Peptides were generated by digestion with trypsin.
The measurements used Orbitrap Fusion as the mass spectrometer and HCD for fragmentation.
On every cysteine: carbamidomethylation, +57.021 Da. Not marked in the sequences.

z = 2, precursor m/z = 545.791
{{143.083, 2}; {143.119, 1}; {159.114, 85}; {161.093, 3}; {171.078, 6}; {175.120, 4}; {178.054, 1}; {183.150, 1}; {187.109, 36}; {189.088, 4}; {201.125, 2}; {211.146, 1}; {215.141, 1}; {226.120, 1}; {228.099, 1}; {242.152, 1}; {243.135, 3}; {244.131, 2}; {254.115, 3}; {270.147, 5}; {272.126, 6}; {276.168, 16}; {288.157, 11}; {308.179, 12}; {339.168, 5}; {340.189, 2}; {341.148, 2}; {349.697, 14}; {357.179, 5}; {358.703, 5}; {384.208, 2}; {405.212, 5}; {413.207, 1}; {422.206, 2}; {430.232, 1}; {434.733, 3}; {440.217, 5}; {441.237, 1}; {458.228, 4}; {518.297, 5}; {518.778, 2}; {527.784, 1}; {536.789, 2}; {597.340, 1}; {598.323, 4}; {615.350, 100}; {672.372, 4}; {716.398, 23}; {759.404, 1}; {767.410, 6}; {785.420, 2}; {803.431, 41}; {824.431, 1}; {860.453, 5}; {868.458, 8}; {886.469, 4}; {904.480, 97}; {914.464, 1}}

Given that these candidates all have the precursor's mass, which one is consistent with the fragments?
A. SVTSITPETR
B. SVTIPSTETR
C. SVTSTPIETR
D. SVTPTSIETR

Option C. Count of matched b and y ions: 9 for A, 7 for B, 12 for C and 8 for D.

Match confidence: 99%
Peak assignments: a2 at 159.114 | internal-TS-CO at 161.093 | internal-TS-H2O at 171.078 | y1 at 175.120 | internal-PI-CO at 183.150 | b2 at 187.109 | internal-TS at 189.088 | internal-VT at 201.125 | internal-PI at 211.146 | internal-IE-CO at 215.141 | internal-IE at 243.135 | b3-H2O at 270.147 | y2 at 276.168 | b3 at 288.157 | y5++ at 308.179 | internal-PIE at 340.189 | y6-H2O++ at 349.697 | b4-H2O at 357.179 | y6++ at 358.703 | y3 at 405.212 | internal-TPIE at 441.237 | b5-H2O at 458.228 | y4 at 518.297 | prec-H2O++ at 536.789 | y5-H2O at 597.340 | y5-NH3 at 598.323 | y5 at 615.350 | y6 at 716.398 | y7-H2O at 785.420 | y7 at 803.431 | y8-H2O at 886.469 | y8 at 904.480